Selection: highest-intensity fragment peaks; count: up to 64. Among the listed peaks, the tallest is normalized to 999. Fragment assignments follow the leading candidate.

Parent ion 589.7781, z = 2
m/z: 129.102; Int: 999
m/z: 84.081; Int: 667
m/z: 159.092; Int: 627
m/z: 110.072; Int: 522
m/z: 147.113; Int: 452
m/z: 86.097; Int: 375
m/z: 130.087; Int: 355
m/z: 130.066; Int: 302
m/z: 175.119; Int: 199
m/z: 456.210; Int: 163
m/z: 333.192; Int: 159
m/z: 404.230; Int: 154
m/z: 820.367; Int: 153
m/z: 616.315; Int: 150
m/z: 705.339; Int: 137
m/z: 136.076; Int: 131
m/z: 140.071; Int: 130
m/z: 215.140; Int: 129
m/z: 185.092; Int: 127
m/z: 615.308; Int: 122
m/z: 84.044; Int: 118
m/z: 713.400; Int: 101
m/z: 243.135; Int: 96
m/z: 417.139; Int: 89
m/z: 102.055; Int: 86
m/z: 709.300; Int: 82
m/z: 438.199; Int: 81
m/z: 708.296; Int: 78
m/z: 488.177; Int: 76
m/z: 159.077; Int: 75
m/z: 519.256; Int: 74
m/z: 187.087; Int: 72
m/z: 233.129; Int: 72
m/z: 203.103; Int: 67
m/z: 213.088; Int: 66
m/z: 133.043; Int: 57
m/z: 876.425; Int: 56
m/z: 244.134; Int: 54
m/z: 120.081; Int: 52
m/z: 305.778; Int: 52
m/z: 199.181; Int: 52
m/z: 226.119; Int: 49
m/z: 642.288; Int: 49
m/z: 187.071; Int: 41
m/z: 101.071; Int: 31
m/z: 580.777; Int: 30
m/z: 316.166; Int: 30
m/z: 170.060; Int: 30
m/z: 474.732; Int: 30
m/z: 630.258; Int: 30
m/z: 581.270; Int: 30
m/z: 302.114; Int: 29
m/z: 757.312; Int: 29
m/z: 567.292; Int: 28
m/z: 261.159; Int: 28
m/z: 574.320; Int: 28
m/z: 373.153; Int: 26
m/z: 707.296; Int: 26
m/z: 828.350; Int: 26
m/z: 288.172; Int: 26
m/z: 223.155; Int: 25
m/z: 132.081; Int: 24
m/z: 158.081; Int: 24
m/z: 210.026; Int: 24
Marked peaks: {"147.11": "y1", "333.19": "y2", "404.23": "y3", "519.26": "y4", "705.34": "y5", "820.37": "y6", "474.73": "y7++", "129.10": "y1-H2O", "130.09": "y1-NH3", "316.17": "y2-NH3", "213.09": "b2-H2O", "456.21": "b4-H2O", "642.29": "b5-H2O", "757.31": "b6-H2O", "828.35": "b7-H2O", "102.06": "a1", "203.10": "a2", "580.78": "p-H2O++", "581.27": "p-NH3++", "373.15": "int. WDA", "417.14": "int. DWD", "488.18": "int. DWDA", "84.04": "immonium E-H2O", "84.08": "immonium K-NH3", "159.09": "immonium W"}
Assignment: ETKDWDAWK, probability 0.99
PTMs: none
Calculated monoisotopic mass: 1177.5404 Da
Mass error: +1.1 ppm
Explained intensity: 57%
Bonds covered: 7 of 8
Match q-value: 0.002
Neutral mass: 1177.542 Da

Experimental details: Protein cleavage by trypsin. Instrument: Q Exactive.